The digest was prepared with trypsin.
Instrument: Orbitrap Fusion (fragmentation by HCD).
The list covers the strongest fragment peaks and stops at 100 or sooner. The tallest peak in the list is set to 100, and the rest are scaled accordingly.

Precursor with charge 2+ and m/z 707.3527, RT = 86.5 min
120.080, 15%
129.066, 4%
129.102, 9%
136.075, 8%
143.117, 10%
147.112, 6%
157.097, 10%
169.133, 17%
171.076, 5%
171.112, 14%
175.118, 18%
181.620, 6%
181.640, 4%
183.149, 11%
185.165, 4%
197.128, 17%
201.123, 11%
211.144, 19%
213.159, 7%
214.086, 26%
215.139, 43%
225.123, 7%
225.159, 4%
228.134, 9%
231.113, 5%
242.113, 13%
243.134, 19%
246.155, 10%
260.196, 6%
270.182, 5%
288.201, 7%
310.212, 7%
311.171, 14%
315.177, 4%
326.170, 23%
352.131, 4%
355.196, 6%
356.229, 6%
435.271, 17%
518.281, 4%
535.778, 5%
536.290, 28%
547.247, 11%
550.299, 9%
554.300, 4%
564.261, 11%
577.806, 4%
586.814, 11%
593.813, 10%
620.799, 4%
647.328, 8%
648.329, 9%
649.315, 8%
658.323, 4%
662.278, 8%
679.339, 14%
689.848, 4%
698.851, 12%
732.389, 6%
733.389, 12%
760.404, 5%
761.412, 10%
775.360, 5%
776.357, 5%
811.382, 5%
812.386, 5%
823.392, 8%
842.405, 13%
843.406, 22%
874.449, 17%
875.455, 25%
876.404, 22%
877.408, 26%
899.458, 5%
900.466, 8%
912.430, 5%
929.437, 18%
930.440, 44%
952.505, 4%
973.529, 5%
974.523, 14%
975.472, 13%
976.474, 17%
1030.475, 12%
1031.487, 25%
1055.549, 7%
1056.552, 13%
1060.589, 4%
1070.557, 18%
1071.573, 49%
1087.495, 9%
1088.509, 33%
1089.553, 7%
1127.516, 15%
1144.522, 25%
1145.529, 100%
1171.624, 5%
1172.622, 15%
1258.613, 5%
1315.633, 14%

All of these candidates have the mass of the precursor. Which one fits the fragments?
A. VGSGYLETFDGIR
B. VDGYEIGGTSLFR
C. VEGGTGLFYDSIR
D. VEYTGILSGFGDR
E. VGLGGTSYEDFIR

Which one? E, VGLGGTSYEDFIR. The number of matched b and y ions is 3 for A, 2 for B, 2 for C, 1 for D and 12 for E.

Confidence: 99%
Assignments: 120.08: Imm-F | 129.10: a(2) | 136.08: Imm-Y | 157.10: b(2) | 175.12: y(1) | 270.18: b(3) | 288.20: y(2) | 435.27: y(3) | 550.30: y(4) | 554.30: b(7)-H2O | 564.26: y(10)-NH3^2 | 620.80: y(11)-NH3^2 | 649.32: y(12)-NH3^2 | 679.34: y(5) | 698.85: precursor-NH3^2 | 842.41: y(6) | 929.44: y(7) | 1030.48: y(8) | 1087.50: y(9) | 1127.52: y(10)-NH3 | 1144.52: y(10)